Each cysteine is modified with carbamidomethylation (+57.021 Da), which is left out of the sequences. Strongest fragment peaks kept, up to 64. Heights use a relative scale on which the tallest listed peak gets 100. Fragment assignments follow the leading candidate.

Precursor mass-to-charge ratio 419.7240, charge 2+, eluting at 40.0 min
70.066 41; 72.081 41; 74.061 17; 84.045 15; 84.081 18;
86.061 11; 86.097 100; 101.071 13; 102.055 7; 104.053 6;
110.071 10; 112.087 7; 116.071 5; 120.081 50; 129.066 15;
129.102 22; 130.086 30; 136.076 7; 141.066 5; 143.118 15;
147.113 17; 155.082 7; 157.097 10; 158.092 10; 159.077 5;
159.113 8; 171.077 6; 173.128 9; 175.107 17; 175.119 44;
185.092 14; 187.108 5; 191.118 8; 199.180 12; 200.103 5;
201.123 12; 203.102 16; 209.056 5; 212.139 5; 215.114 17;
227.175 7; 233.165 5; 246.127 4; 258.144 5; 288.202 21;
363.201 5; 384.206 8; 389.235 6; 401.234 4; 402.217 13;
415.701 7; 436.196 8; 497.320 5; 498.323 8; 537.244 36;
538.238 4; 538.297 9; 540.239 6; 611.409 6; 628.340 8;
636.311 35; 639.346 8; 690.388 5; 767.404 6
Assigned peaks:
* 175.119 = y1 +R
* 538.297 = y4 +SLY
* 639.346 = y5 +T
* 767.404 = y7 +GA
* 384.206 = y7 2+
* 129.066 = b2 +AG
* 200.103 = b3 +A
* 158.092 = y1-NH3
* 101.071 = a2
* 74.061 = T immonium
* 86.097 = L/I immonium
* 112.087 = R-NH3 immonium
* 136.076 = Y immonium
Putative peptide: AGATSLYR
How sure: 98%
Alternatives: none found
Modified residues: none
Chemical formula: C36H59N11O12
Explained intensity: 28%
Bond coverage: 5 of 7
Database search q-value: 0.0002
Species: Mus musculus

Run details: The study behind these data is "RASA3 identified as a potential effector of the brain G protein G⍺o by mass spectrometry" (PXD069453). Source species: Mus musculus. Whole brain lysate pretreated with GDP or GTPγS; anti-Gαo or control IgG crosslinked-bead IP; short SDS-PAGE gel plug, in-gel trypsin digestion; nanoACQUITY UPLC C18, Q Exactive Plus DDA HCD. The sample: material: whole brain lysate immunoprecipitate; treatment: anti-Gαo IP, GTPγS; dose: 100 µM nucleotide; extract: gel plug in-gel tryptic digest. Proteolysis: trypsin. Instrument: Q Exactive Plus; fragmentation: HCD.